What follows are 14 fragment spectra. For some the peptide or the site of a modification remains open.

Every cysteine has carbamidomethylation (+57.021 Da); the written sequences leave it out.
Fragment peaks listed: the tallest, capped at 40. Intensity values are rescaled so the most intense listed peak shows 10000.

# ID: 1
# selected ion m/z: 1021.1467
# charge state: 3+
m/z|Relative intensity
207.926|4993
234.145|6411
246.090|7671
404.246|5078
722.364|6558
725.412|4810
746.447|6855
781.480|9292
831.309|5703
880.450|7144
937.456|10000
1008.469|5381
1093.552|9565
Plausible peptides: no peptide assigned
Observed mass: 3060.418 Da

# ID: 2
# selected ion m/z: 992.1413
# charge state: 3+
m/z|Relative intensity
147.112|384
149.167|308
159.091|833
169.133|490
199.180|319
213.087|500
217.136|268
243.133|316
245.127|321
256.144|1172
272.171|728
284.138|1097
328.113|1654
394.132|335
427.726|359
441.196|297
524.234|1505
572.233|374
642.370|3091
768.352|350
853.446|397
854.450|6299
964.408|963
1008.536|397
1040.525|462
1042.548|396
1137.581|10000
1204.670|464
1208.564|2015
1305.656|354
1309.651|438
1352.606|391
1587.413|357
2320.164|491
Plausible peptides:
- LLDDGFGM(ox)DPFPDDLTAPWPDWALPR with an M+1 precursor: tentative, 55%
Observed mass: 2973.402 Da (M+1 peak)
Fragment annotation: y9 at 1137.581, y7 at 854.450, y5 at 642.370, internal-PDD at 328.113, internal-PW-CO at 256.144, internal-PW at 284.138, Imm-W at 159.091, y2 at 272.171, internal-DP at 213.087, y8 at 1040.525, y11 at 1309.651, internal-PFPDD at 572.233, y7++ at 427.726, internal-PF at 245.127, a2 at 199.180, internal-PDDL at 441.196

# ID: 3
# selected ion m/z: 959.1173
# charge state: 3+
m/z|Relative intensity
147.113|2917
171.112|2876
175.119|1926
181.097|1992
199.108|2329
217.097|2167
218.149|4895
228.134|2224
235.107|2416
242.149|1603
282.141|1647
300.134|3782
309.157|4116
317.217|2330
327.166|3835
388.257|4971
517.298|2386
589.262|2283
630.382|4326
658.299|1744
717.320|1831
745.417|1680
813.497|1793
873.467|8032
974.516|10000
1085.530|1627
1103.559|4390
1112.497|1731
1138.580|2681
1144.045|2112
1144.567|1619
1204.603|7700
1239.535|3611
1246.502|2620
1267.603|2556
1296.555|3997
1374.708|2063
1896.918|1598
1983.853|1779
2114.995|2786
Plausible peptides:
- FDPTQFQDCIVQGLTETGADLEAVAK, carrying a sodium ion in place of a proton (+21.982 Da) at an undetermined site: good, 90%
Observed mass: 2874.330 Da
Fragment annotation: y10 at 974.516, y9 at 873.467, y12 at 1204.603, y4 at 388.257, y2 at 218.149, y11 at 1103.559, y6 at 630.382, internal-PTQ-H2O at 309.157, internal-PTQ at 327.166, y1 at 147.113, internal-GL at 171.112, a2 at 235.107, y5 at 517.298, y3 at 317.217, internal-PT at 199.108, b5 at 589.262, internal-VQ at 228.134, y21++ at 1144.045, y14 at 1374.708, internal-PT-H2O at 181.097, internal-AVA at 242.149

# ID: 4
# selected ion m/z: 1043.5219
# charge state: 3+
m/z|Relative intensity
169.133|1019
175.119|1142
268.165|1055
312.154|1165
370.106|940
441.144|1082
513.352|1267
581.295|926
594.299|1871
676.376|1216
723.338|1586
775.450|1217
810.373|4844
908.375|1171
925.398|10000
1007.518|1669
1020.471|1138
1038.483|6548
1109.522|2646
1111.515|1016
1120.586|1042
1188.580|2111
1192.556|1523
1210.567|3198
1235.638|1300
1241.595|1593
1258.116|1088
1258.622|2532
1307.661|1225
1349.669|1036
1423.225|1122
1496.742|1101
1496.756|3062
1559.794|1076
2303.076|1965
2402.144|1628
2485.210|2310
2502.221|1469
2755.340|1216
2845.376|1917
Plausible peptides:
- LGPVDMLVNCAGTSLSGKFEELEVSAFEK with an M+1 precursor: tentative, 60%
Observed mass: 3127.544 Da (M+1 peak)
Fragment annotation: y23++ M+1 at 1258.622, y21 at 2303.076, y22 at 2402.144, y23++ at 1258.116, b3 at 268.165, y5 at 581.295

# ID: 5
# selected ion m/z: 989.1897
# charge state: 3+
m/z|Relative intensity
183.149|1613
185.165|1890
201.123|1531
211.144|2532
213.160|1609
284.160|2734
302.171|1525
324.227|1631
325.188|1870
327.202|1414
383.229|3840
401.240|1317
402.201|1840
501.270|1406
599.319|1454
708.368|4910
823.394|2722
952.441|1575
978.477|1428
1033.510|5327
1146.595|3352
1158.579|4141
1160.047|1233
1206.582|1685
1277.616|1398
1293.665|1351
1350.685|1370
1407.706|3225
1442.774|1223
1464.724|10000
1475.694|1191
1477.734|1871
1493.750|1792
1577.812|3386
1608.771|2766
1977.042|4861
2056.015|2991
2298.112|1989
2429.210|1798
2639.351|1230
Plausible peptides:
- VLNPLLPYGPALIEHCLIEN(deam)GFSGNVK: good, 90%
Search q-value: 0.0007
Observed mass: 2964.547 Da
Fragment annotation: y7 at 708.368, y21++ at 1158.579, y19 at 2056.015, y8 at 823.394, y21-H2O at 2298.112, a2 at 185.165, internal-LNP at 325.188, y22 at 2429.210, internal-PLL at 324.227, b2 at 213.160, y9 at 952.441, internal-PYGPAL at 599.319, b3 at 327.202, y24 at 2639.351, y13 at 1475.694

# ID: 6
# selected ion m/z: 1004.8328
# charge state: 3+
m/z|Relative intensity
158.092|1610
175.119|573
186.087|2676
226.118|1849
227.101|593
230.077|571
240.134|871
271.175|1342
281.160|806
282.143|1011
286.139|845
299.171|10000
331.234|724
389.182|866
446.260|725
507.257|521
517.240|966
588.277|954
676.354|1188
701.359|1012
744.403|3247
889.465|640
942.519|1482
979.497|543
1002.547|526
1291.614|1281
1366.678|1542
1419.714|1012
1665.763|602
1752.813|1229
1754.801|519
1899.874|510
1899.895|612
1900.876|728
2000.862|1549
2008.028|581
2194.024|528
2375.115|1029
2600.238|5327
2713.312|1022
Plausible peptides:
- NAIIPQYQALFSMDKCELNVTEDALK with an M+1 precursor: firm, 99%
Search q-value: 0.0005
Observed mass: 3011.477 Da (M+1 peak)
Fragment annotation: b3 at 299.171, y22 at 2600.238, b2 at 186.087, internal-PQ at 226.118, a2 at 158.092, a3 at 271.175, y11 at 1291.614, y15 at 1752.813, y6 at 676.354, y20 at 2375.115, y23 at 2713.312, y12-H2O++ at 701.359, y12 at 1419.714, b3-NH3 at 282.143, internal-PQYQ at 517.240, internal-PQYQA at 588.277, internal-PQY at 389.182, b3-H2O at 281.160, y16 M+1 at 1900.876, y4 at 446.260, y3 at 331.234, y8 at 889.465, y9 at 1002.547, y16 at 1899.874

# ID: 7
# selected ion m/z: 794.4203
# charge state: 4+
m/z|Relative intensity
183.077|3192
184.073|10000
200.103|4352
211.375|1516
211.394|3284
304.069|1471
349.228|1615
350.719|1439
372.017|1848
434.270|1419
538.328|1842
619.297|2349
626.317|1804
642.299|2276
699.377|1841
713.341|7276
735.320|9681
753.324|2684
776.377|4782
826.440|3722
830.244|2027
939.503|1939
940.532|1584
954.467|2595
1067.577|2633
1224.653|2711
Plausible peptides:
- AQPSNPVM(ox)LPTMIGLLAEAGVQLLSYQTSK with an M+1 precursor: tentative, 50%
- AQPSNPVMLPTM(ox)IGLLAEAGVQLLSYQTSK with an M+1 precursor: speculative, 5%
Observed mass: 3173.652 Da (M+1 peak)
Fragment annotation for the first candidate: y6 at 713.341, b2 at 200.103, y7 at 826.440, b2-NH3 at 183.077, y9 at 1067.577, b9 at 954.467, y8 at 939.503, y5 at 626.317

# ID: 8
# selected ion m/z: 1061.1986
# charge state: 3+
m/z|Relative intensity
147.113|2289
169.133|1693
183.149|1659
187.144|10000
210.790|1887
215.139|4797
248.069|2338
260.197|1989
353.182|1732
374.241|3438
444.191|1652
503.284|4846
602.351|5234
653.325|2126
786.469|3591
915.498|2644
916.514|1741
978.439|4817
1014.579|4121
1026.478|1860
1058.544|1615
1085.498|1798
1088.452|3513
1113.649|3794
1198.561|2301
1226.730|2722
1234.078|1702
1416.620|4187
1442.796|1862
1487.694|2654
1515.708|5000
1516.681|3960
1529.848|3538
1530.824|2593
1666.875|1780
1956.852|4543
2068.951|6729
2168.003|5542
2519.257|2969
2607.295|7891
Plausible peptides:
- TLSCLSTSTDAASVVHSTDLVVEAIVENLK, carrying a sodium ion in place of a proton (+21.982 Da) at an undetermined site: good, 90%
Observed mass: 3180.574 Da
Fragment annotation: a2 at 187.144, y25 at 2607.295, b20 at 2068.951, b21 at 2168.003, y5 at 602.351, b15 at 1515.708, y4 at 503.284, b19++ at 978.439, b2 at 215.139, b14 at 1416.620, y9 at 1014.579, y10 at 1113.649, y7 at 786.469, y14 at 1529.848, b10 at 1088.452, y3 at 374.241, y11 at 1226.730, a15 at 1487.694, y8 at 915.498, internal-SC at 248.069, b23++ at 1198.561, y1 at 147.113, y2 at 260.197, y13 at 1442.796, y15 at 1666.875, b24++ at 1234.078, b4-H2O at 444.191

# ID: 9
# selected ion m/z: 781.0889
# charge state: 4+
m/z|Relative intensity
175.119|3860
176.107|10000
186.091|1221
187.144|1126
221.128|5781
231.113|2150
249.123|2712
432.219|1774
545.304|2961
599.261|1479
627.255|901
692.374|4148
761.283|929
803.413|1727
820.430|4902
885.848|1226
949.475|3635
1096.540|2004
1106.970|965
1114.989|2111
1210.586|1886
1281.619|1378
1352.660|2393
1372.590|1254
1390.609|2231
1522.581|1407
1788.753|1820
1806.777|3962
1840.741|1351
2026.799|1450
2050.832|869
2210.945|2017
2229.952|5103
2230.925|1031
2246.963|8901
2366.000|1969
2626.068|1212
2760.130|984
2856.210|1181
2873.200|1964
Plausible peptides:
- FTLDCTHPVEDGIMDAANFEQFLQER with a calcium ion in place of two protons (+37.947 Da); the site is not settled: good, 90%
Observed mass: 3120.326 Da
Fragment annotation: y19 at 2246.963, a2 at 221.128, y19-NH3 at 2229.952, y6 at 820.430, y5 at 692.374, y15 at 1806.777, y1 at 175.119, y7 at 949.475, y4 at 545.304, b2 at 249.123, y11 at 1352.660, b2-H2O at 231.113, y19-H2O++ at 1114.989, y8 at 1096.540, y20-H2O at 2366.000, y24 at 2873.200, y9 at 1210.586, y15-H2O at 1788.753, y3 at 432.219, y10 at 1281.619, b12 at 1372.590, y24-NH3 at 2856.210, y23 at 2760.130, y17 at 2050.832

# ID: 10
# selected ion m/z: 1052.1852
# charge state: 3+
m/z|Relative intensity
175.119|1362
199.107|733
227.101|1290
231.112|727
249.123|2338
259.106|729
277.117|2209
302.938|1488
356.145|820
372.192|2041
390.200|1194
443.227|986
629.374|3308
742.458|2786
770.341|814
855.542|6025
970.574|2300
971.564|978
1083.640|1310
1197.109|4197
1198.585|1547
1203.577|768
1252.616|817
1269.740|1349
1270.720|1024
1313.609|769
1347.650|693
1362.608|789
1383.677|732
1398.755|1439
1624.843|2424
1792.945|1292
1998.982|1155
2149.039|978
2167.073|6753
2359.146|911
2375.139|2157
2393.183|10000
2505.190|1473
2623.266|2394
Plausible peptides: no reliable match
Observed mass: 3153.534 Da

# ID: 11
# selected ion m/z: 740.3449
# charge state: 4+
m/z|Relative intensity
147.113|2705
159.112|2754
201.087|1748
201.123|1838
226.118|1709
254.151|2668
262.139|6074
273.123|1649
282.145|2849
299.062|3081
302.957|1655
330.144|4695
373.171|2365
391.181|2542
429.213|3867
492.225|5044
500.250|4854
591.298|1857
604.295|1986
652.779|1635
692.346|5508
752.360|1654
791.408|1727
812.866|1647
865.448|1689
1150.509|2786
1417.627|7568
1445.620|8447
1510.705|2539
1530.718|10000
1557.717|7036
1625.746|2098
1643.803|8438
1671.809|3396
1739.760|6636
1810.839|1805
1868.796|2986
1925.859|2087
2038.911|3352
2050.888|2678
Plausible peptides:
- ASVS(ph)ELACIYSALILHDDEVTVTEDK: speculative, 30%
- AS(ph)VSELACIYSALILHDDEVTVTEDK: speculative, 20%
- ASVSELACIYS(ph)ALILHDDEVTVTEDK: speculative, 20%
- ASVSELACIY(ph)SALILHDDEVTVTEDK: speculative, 15%
Observed mass: 2957.350 Da
Fragment annotation for the first candidate: b13 at 1445.620, a15 at 1643.803, y2 at 262.139, y6 at 692.346, y4 at 492.225, b15 at 1671.809, b18 at 2038.911, y10 at 1150.509, y1 at 147.113, y3 at 391.181, y3-H2O at 373.171, y5 at 591.298, y7 at 791.408

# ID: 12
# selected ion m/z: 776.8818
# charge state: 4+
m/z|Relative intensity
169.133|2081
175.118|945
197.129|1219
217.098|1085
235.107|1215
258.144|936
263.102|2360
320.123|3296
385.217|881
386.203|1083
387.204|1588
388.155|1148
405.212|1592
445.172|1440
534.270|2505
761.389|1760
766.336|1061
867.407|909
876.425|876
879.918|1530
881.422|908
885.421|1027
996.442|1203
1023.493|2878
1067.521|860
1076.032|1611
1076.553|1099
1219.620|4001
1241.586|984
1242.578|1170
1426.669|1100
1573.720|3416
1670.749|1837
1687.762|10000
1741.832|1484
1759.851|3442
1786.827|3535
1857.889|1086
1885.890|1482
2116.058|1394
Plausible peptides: no confident match
Observed mass: 3103.498 Da

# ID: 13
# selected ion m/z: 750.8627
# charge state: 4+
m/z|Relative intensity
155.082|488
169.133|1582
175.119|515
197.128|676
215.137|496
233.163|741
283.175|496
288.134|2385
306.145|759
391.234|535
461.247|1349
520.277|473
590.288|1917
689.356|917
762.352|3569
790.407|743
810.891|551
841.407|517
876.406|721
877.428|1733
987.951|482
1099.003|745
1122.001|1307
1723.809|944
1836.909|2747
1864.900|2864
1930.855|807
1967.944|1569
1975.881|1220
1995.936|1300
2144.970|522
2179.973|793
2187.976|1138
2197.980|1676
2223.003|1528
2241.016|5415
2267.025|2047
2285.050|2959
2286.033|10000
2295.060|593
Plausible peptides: no peptide assigned
Observed mass: 2999.422 Da

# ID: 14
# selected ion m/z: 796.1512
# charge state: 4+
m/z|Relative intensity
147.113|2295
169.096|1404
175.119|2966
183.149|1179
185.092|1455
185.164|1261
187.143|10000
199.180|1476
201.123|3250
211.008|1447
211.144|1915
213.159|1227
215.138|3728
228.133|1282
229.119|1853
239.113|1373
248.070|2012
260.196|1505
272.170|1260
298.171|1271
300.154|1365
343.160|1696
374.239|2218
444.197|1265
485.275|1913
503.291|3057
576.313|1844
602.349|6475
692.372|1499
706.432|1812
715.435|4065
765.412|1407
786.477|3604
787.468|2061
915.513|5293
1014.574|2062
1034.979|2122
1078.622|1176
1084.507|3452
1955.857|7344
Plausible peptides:
- TLSCLSTSTDAASVVHSTDLVVEAIVENLK with a sodium ion in place of a proton (+21.982 Da); the site is not settled: tentative, 40%
Observed mass: 3180.576 Da
Fragment annotation: a2 at 187.143, b19 at 1955.857, y5 at 602.349, y8 at 915.513, y6 at 715.435, b2 at 215.138, y7 at 786.477, b21++ at 1084.507, internal-LS at 201.123, y1 at 147.113, y3 at 374.239, b20++ at 1034.979, y9 at 1014.574, internal-SC at 248.070, y4-H2O at 485.275, internal-DL at 229.119, internal-VEN at 343.160, y2 at 260.196, internal-VEA at 300.154, internal-NL at 228.133, internal-LV-CO at 185.164, internal-LV at 213.159

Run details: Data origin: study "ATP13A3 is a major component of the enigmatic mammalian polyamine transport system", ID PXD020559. Taxonomy: Cricetulus griseus. Peptides were generated by digestion with trypsin. Measured on Q Exactive HF. Processing: isotope clusters collapsed and converted to charge 1; other peaks left as measured.